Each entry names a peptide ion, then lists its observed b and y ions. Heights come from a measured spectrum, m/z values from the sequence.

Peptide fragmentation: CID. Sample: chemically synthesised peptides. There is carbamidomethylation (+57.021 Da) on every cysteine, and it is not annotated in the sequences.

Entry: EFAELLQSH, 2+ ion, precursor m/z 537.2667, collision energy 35
  944.484/4% y8
  918.457/9% b8
  831.425/11% b7
  797.415/20% y7
  726.378/27% y6
  703.366/26% b6
  597.336/88% y5
  590.282/9% b5
  484.251/100% y4
  477.198/11% b4
  472.745/7% y8²⁺
  399.211/18% y7²⁺
  371.167/53% y3
  363.693/3% y6²⁺
  348.155/4% b3
  299.171/2% y5²⁺
  277.118/6% b2
  243.109/20% y2
  156.077/8% y1

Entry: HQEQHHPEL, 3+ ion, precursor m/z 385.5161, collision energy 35
  797.344/3% b6
  660.285/15% b5
  632.315/3% y5
  523.226/3% b4
  512.223/100% b8²⁺
  509.241/5% y8²⁺
  495.256/5% y4
  447.702/5% b7²⁺
  399.176/74% b6²⁺
  395.167/6% b3
  380.690/3% y6²⁺
  358.197/48% y3
  330.646/3% b5²⁺
  316.661/3% y5²⁺
  266.125/5% b2
  261.145/2% y2
  248.132/6% y4²⁺
  132.102/9% y1

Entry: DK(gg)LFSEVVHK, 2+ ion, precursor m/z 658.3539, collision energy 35
  1169.595/21% b9
  1032.536/27% b8
  958.536/90% y8
  933.468/14% b7
  845.452/100% y7
  834.399/9% b6
  705.357/5% b5
  698.383/58% y6
  618.325/32% b4
  611.351/12% y5
  600.840/62% y9²⁺
  585.301/7% b9²⁺
  516.772/1% b8²⁺
  482.309/15% y4
  471.256/46% b3
  383.240/15% y3
  358.172/26% b2
  284.172/16% y2

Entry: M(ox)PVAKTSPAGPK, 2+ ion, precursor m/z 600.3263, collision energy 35
  1052.610/4% y11
  956.487/17% b10
  955.557/21% y10
  856.489/100% y9
  785.452/50% y8
  657.357/92% y7
  556.309/25% y6
  543.296/8% b5
  527.273/21% b11²⁺
  478.747/42% b10²⁺
  469.277/17% y5
  415.201/17% b4
  344.164/29% b3
  301.187/8% y3
  245.095/12% b2
  244.166/4% y2

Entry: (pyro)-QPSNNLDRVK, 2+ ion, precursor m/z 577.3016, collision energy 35
  1007.490/71% b9
  945.511/6% y8
  908.422/48% b8
  858.479/2% y7
  752.321/7% b7
  744.436/26% y6
  637.294/47% b6
  630.393/39% y5
  524.210/44% b5
  521.786/3% y9²⁺
  517.309/57% y4
  504.249/3% b9²⁺
  473.259/43% y8²⁺
  454.715/12% b8²⁺
  429.743/13% y7²⁺
  410.167/10% b4
  402.282/100% y3
  372.722/2% y6²⁺
  315.700/3% y5²⁺
  296.124/4% b3
  246.181/7% y2
  209.092/8% b2

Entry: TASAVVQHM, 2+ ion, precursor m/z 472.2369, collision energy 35
  794.416/7% b8
  771.382/100% y7
  684.350/16% y6
  657.357/7% b7
  613.313/36% y5
  529.298/13% b6
  514.244/70% y4
  430.230/39% b5
  421.713/2% y8²⁺
  415.176/20% y3
  397.711/19% b8²⁺
  386.195/28% y7²⁺
  331.161/10% b4
  307.160/2% y5²⁺
  287.117/15% y2
  260.124/7% b3
  173.092/31% b2
  150.058/3% y1